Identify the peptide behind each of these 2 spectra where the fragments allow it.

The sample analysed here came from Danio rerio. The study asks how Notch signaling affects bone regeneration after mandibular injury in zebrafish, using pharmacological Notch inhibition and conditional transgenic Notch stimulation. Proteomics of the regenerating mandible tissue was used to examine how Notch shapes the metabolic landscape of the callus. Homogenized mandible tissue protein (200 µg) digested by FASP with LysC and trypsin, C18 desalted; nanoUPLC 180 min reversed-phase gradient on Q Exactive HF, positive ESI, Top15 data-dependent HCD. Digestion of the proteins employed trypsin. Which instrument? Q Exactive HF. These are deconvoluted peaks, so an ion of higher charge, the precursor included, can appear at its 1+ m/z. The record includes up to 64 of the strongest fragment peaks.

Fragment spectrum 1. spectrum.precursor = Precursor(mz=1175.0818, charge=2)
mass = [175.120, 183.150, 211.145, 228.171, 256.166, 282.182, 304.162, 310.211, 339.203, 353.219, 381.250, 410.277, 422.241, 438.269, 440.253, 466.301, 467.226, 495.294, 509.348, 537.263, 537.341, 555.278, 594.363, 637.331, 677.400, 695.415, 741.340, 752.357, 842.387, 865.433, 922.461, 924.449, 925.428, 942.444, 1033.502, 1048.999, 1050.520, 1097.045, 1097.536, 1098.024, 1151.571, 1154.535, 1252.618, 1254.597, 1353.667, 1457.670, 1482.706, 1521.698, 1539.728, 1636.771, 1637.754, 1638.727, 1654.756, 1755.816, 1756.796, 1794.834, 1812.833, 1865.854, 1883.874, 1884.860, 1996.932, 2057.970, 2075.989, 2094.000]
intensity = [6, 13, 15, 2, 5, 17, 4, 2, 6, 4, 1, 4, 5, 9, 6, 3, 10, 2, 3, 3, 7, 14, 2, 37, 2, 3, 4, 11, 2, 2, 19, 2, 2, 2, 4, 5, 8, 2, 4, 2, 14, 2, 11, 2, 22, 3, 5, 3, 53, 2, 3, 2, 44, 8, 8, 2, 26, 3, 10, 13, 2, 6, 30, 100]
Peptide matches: {"[Acetyl]-NAAKKREQEQAEGEGGSPAPPR": 0.45, "NAAK[Acetyl]KREQEQAEGEGGSPAPPR": 0.15, "NAAKK[Acetyl]REQEQAEGEGGSPAPPR": 0.15}
The fragments leave the site open.
Interpreted peaks for the leading candidate: y1 175.120, y10 924.449, y21(2+) 1097.045, b13 1482.706, y16 1638.727, y17 1794.834, b17 1812.833

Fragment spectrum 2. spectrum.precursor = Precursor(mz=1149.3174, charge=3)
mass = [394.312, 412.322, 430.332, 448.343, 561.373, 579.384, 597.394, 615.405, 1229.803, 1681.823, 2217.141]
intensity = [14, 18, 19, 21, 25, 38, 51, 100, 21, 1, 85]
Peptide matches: {"KKVPVQVPKPKPPLTDQNVSRPVTSTVSQYK": 0.60}
Interpreted peaks: b11(2+) 615.405, b11 1229.803, y20 2217.141